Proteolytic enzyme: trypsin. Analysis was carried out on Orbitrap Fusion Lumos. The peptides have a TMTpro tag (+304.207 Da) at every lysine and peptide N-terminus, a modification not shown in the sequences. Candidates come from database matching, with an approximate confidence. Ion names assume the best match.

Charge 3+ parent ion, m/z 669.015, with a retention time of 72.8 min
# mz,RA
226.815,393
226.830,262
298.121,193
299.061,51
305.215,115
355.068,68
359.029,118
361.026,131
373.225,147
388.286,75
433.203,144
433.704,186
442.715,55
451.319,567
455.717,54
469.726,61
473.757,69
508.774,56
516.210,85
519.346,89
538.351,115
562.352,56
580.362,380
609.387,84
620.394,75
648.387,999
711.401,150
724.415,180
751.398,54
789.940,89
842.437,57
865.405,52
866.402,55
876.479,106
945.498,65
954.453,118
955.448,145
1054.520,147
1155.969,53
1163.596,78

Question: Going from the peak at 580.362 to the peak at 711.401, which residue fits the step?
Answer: The residue mass of methionine (M) is 131.040, which matches the gap of 131.039.

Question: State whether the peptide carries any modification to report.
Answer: Yes. Reportable: deamidation on Q11.

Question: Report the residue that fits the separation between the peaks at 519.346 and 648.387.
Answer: It works out to 129.041, which fits glutamate (E) (residue mass 129.043).

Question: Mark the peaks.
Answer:
intact tag	305.215
y1	451.319
int(PMSAE)	516.210
b2	519.346
y2-H2O	562.352
y2	580.362
a3	620.394
b3	648.387
y3	711.401
y4	842.437
b5	876.479
b6-H2O	945.498
y5-NH3	954.453
b8	1163.596

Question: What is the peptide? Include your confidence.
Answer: TLEPMSAEMMQ[+0.9840]K
Confidence in the match: very high, 99%

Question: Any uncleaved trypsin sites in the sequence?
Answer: No missed cleavages.

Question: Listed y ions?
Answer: y1, y2, y3 and y4.